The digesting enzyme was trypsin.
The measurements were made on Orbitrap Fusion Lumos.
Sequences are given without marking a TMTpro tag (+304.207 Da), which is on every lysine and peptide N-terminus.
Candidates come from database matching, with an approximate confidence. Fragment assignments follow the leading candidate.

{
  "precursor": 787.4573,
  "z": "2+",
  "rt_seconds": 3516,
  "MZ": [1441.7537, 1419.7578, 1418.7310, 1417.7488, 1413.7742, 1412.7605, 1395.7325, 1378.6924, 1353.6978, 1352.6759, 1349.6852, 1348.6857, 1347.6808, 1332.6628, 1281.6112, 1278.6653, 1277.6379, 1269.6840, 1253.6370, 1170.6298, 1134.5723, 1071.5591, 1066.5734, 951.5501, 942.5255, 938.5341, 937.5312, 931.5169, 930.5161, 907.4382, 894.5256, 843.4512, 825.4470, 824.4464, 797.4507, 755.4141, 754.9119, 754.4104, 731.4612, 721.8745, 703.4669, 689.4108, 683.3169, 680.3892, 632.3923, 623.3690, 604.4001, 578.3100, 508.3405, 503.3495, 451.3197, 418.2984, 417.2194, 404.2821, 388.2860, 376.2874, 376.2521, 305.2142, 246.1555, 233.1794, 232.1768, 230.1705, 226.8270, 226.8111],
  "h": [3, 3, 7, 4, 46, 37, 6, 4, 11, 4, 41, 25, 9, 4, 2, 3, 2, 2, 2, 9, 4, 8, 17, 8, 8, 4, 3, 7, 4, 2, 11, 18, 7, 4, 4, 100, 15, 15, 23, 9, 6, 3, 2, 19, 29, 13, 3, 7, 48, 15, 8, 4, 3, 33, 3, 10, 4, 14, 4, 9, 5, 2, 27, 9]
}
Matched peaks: 451.32 [y(1) +K], 508.34 [y(2) +G], 623.37 [y(3) +N(deam)], 680.39 [y(4) +G], 843.45 [y(5) +Y], 942.53 [y(6) +V], 1071.56 [y(7) +E], 1170.63 [y(8) +V], 404.28 [b(1) +V], 503.35 [b(2) +V], 632.39 [b(3) +E], 731.46 [b(4) +V], 894.53 [b(5) +Y], 951.55 [b(6) +G], 1066.57 [b(7) +N(deam)], 376.29 [a(1)], 604.40 [a(3)], 703.47 [a(4)], 305.21 [intact tag]
Candidate sequences:
1) VVEVYGN(deam)GK | 0.99
Elemental formula: C59[13C]14H118N12[15N]4O21 | Error: -0.5 ppm | Bonds covered: 8 of 8 | From protein: Bdellovibrio beta-sandwich domain-containing protein (Bd1044, Q6MP24) | Location: 218-226 | Species: Bdellovibrio bacteriovorus | Observed mass: 1572.900 Da | Order not shown by the fragments: none